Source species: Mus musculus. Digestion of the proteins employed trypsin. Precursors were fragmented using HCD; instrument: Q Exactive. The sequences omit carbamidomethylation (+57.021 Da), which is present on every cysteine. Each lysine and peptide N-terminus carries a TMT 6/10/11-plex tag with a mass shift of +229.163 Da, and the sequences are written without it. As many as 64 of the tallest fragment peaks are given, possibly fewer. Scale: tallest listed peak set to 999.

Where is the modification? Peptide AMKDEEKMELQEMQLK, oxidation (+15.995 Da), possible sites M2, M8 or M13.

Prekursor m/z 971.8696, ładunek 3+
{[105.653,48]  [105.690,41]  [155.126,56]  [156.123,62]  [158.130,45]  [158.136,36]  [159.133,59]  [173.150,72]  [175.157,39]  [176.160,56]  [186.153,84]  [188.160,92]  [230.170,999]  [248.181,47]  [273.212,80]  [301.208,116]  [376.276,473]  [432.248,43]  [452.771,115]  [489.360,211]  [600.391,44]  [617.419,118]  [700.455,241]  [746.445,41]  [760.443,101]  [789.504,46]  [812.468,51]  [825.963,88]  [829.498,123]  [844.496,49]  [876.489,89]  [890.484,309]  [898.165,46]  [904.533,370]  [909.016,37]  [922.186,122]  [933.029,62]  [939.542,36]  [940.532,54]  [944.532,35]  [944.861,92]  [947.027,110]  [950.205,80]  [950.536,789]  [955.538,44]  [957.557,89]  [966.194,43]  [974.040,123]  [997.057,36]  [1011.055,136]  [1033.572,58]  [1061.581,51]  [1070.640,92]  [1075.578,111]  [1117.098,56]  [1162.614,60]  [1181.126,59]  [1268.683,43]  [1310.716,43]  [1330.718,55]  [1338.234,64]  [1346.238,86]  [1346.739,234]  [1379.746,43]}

The site that agrees with b9++ at 890.484, b11++ at 1011.055 and b12++ at 1075.578 is M13 and not M8. ion(s): b9++ at 890.484, b4 at 904.533 and b11++ at 1011.055 | fits: M13 | does not fit: M2. The modification sits at M13, so the peptide is AMKDEEKMELQEM[Oxidation]QLK.

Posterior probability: 0.99
Interpreted peaks: intact tag (230.17), a1 (273.21), b1 (301.21), y1 (376.28), b2 (432.25), b4++ (452.77), y2 (489.36), y3-NH3 (600.39), y3 (617.42), y4-CH4SO (700.46), y4-H2O (746.45), b7++ (760.44), b3 (789.50), b8++ (825.96), y5-CH4SO (829.50), y10-CH4SO++ (844.50), y10++ (876.49), b9++ (890.48), b4 (904.53), b10++ (947.03), precursor-CH4SO+++ (950.54), y6-CH4SO (957.56), precursor-NH3+++ (966.19), b11++ (1011.06), b5 (1033.57), y7-CH4SO (1070.64), b12++ (1075.58), b6 (1162.61), y9-CH4SO (1330.72)